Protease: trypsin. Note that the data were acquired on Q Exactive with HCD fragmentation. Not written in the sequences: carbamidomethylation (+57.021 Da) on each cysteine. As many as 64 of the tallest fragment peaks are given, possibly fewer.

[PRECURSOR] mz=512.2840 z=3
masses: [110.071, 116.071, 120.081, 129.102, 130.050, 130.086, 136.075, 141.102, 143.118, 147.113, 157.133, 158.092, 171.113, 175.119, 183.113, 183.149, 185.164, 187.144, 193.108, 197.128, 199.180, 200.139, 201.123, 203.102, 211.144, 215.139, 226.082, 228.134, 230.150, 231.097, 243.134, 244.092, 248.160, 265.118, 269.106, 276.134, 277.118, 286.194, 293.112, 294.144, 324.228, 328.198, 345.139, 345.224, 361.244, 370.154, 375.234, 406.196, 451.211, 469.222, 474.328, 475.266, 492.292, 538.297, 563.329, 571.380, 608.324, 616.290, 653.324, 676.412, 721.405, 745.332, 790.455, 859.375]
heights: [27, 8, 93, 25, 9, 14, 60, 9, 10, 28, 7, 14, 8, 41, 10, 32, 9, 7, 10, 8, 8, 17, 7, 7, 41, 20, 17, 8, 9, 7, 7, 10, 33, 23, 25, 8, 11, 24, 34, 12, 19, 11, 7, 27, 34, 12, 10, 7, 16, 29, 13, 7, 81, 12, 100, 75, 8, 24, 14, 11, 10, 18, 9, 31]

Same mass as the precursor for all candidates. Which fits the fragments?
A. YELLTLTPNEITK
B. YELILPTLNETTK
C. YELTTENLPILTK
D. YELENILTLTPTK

Option C, YELTTENLPILTK.

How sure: almost certain, 99%
What each peak is: 116.071 -> y2-NH3^2; 129.102 -> y1-H2O; 130.086 -> y1-NH3; 136.075 -> Y immonium; 147.113 -> y1; 230.150 -> y2-H2O; 248.160 -> y2; 265.118 -> a2; 286.194 -> y5^2; 293.112 -> b2; 324.228 -> internal-LPI; 345.139 -> internal-TEN; 361.244 -> y3; 406.196 -> b3; 474.328 -> y4; 571.380 -> y5
Probably co-isolated: HMTVFENIAFGLR/3 at m/z 512.27, with 175.119 -> y1; 269.106 -> b2; 345.224 -> y3; 370.154 -> b3; 469.222 -> b4; 492.292 -> y4; 563.329 -> y5; 616.290 -> b5; 676.412 -> y6; 745.332 -> b6; 790.455 -> y7; 859.375 -> b7